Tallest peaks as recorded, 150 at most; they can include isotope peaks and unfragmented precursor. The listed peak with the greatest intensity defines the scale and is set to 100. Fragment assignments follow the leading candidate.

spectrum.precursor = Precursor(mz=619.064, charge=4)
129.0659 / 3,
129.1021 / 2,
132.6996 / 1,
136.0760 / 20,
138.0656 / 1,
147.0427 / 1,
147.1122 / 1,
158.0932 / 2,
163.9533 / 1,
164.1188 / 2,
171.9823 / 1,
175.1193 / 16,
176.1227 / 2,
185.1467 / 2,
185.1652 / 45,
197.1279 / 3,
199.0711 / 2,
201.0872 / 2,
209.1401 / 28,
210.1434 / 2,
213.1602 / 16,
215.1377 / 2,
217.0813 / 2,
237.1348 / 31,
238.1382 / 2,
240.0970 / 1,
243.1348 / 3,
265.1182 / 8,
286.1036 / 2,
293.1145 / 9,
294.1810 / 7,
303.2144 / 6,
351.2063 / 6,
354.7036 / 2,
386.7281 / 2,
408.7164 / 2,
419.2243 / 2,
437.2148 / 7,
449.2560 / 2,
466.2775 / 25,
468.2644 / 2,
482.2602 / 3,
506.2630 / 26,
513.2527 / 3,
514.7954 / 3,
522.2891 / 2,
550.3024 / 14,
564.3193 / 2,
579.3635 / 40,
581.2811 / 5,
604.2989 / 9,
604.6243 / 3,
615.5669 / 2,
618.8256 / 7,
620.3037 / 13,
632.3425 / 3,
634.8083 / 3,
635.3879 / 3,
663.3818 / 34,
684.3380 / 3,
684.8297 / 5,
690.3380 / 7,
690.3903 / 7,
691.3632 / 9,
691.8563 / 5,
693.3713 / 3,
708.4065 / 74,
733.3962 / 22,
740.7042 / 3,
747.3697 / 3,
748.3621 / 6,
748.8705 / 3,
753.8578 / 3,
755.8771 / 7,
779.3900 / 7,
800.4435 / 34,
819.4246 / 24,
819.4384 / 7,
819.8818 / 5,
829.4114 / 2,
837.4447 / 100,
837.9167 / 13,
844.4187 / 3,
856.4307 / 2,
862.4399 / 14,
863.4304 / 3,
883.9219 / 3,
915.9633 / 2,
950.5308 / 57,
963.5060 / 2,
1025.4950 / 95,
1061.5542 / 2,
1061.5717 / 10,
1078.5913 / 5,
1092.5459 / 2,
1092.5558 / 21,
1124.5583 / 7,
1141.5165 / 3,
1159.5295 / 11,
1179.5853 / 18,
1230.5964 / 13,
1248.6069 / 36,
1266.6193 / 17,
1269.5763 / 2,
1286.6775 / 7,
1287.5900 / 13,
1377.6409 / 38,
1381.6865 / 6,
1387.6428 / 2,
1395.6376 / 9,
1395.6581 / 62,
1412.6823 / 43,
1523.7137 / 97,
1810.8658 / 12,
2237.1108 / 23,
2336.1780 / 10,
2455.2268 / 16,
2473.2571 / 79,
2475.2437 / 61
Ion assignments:
- 175.12: y1
- 303.21: y2
- 466.28: y3
- 579.36: y4
- 708.41: y5
- 354.70: y5(2+)
- 837.44: y6
- 419.22: y6(2+)
- 950.53: y7
- 1078.59: y8
- 1381.69: y11
- 755.88: y12(2+)
- 1810.87: y14
- 604.30: y14(3+)
- 2237.11: y18
- 2336.18: y19
- 779.39: y19(3+)
- 237.13: b2
- 437.21: b4
- 550.30: b5
- 663.38: b6
- 800.44: b7
- 963.51: b8
- 482.26: b8(2+)
- 1092.55: b9
- 1179.59: b10
- 1266.62: b11
- 1395.66: b12
- 1523.71: b13
- 158.09: y1-NH3
- 449.26: y3-NH3
- 690.39: y5-H2O
- 819.44: y6-H2O
- 1061.55: y8-NH3
- 747.37: y12-NH3(2+)
- 581.28: b10-H2O(2+)
- 1248.61: b11-H2O
- 1377.64: b12-H2O
- 753.86: b13-NH3(2+)
- 209.14: a2
- 635.39: a6
- 199.07: int(ES-H2O)
- 201.09: int(AE)
- 215.14: int(EL-CO)
- 217.08: int(ES)
- 243.13: int(EL)
- 265.12: int(YE-CO)
- 293.11: int(YE)
- 136.08: Y immonium
- 176.12: y1+i
- 210.14: a2+i
- 238.14: b2+i
Peptide call: HVAELLHYESSEQLEELYKR (99%)
Theoretical neutral mass: 2472.2285 Da | Matched intensity: 57% | Cleavages seen: 18 of 19 | Residues whose order the peaks leave open: A3-E4

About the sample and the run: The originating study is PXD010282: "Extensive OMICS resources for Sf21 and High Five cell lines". Species listed for the study: Spodoptera frugiperda and Trichoplusia ni. Digestion enzyme: trypsin. Processing: isotope clusters collapsed and converted to charge 1; other peaks left as measured.